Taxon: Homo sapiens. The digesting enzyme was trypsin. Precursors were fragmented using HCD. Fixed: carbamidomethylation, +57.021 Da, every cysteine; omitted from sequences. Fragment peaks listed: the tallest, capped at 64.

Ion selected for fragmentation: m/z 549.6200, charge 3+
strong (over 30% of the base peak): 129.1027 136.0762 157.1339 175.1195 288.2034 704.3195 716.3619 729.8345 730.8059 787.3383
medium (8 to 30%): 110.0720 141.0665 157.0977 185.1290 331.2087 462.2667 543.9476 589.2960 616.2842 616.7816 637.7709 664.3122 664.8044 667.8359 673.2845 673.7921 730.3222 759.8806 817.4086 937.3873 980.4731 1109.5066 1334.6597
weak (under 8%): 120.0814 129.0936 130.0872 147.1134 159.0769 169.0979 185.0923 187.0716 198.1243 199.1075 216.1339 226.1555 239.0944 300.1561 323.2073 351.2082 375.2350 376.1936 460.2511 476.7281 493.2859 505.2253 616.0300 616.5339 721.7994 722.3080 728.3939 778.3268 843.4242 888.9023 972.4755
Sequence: KSPPKEYIDEEGVR
P(correct): 0.99
Theoretical neutral mass: 1645.8312 Da | Error: +4.3 ppm | Bonds covered: 11 of 13 | Protein: Histone deacetylase complex subunit SAP130 (SAP130, Q9H0E3) | Position in protein: 874-887 | Taxon: Homo sapiens | Neutral mass: 1645.838 Da | Stretches of unproven order: P4-K5, G12-V13
Ions assigned: {"175.1195": "y1+ +R", "331.2087": "y3+ +GV", "460.2511": "y4+ +E", "589.2960": "y5+ +E", "704.3195": "y6+ +D", "817.4086": "y7+ +I", "980.4731": "y8+ +Y", "1109.5066": "y9+ +E", "1334.6597": "y11+ +PK", "667.8359": "y11++", "716.3619": "y12++ +P", "759.8806": "y13++ +S", "216.1339": "b2+ +KS", "157.0977": "b3++ +P", "198.1243": "b2-H2O+", "199.1075": "b2-NH3+", "543.9476": "parent-NH3+++", "323.2073": "int. PPK", "136.0762": "Imm-Y"}